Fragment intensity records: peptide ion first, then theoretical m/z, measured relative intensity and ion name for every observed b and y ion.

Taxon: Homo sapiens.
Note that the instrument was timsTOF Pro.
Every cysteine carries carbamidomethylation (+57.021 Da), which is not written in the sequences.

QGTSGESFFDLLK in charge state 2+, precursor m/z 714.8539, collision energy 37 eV
373.281	47	y3
431.188	45	b5
488.308	100	y4
635.376	56	y5
782.445	52	y6
869.477	52	y7
998.519	56	y8
1055.541	37	y9
1142.573	47	y10

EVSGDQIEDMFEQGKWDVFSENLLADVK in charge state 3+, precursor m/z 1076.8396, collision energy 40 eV
361.208	100	y3
545.329	72	y5
658.413	86	y6
729.341	68	b7
772.456	59	y7
832.438	73	y14++
858.384	41	b8
924.978	66	y16++
988.531	38	y9
997.925	93	b17++
1063.034	76	y18++
1186.067	58	y20++
1500.700	7	y26++

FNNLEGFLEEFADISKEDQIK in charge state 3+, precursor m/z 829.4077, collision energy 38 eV
376.162	46	b3
489.246	61	b4
618.288	42	b5
675.310	57	b6
776.380	45	y13++
822.378	40	b7
832.923	68	y14++
847.452	35	y7
906.457	80	y15++
934.967	67	y16++
935.462	60	b8
960.536	32	y8
999.489	31	y17++
1056.031	100	y18++
1075.563	39	y9
1113.052	41	y19++
1422.711	16	y12

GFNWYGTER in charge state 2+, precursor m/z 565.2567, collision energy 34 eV
304.162	18	y2
319.140	29	b3
405.209	31	y3
462.231	52	y4
625.294	100	y5
811.373	13	y6
925.416	28	y7